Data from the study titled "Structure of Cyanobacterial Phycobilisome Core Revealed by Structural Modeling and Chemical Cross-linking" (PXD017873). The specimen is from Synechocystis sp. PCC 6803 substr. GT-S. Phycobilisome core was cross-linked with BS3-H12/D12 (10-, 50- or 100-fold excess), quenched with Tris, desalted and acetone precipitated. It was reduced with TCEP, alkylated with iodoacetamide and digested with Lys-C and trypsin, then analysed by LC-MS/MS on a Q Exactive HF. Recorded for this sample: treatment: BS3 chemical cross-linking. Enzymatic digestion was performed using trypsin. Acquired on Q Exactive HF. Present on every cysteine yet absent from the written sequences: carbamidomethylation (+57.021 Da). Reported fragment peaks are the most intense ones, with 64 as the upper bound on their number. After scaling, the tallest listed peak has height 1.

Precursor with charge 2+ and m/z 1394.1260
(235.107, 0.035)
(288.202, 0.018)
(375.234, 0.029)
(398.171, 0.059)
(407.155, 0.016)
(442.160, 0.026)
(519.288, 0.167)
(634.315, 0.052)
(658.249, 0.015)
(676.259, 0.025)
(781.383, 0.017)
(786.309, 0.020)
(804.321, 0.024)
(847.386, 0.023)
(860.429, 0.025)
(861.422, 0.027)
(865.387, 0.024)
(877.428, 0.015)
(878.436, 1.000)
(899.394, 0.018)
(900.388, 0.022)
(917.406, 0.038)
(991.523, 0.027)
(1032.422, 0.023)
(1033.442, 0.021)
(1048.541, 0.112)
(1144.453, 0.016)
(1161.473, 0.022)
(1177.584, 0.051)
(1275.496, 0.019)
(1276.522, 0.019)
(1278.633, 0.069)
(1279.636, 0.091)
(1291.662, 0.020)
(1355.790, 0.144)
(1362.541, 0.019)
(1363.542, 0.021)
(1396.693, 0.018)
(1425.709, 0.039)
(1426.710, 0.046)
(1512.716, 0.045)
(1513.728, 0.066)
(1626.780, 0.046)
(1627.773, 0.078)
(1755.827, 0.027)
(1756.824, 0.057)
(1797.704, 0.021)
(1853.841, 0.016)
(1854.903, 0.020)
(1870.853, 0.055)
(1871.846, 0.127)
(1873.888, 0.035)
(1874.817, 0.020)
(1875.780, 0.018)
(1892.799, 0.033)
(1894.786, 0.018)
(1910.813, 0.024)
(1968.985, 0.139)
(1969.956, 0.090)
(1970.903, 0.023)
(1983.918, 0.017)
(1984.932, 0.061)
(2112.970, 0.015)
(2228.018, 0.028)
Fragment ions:
ion	m/z
y2 +IR	288.202
y3 +S	375.234
y5 +GS	519.288
y6 +D	634.315
y7 +F	781.383
y8 +P	878.436
y9 +I	991.523
y10 +G	1048.541
y11 +E	1177.584
y12 +T	1278.633
y13 +F	1425.709
y14 +S	1512.716
y15 +N	1626.780
y16 +E	1755.827
y17 +D	1870.853
y18 +L	1983.918
b2 +SF	235.107
b3 +Y	398.171
b5 +YD	676.259
b6 +Q	804.321
b7 +L	917.406
b8 +D	1032.422
b9 +E	1161.473
b10 +N	1275.496
b11 +S	1362.541
y8-H2O	860.429
y8-NH3	861.422
y17-NH3	1853.841
b5-H2O	658.249
b6-H2O	786.309
b7-H2O	899.394
b7-NH3	900.388
b9-NH3	1144.453
b16-NH3	1892.799
int. YDQ	407.155
int. YYD	442.160
y12 iso1	1279.636
b11 iso1	1363.542
y13 iso1	1426.710
y14 iso1	1513.728
y15 iso1	1627.773
y16 iso1	1756.824
Peptide candidates:
1. SFYYDQLDENSFTEGIPFDGSSIR, near certain
Elemental formula: C125H175N29O44
Precursor error: +1.0 ppm
Matched intensity: 74%
Bond coverage: 19 of 23
Protein: Glutamine synthetase (glnA, P77961)
Protein positions: 35-58
Observed mass: 2786.237 Da
Specificity: one end was not made by the enzyme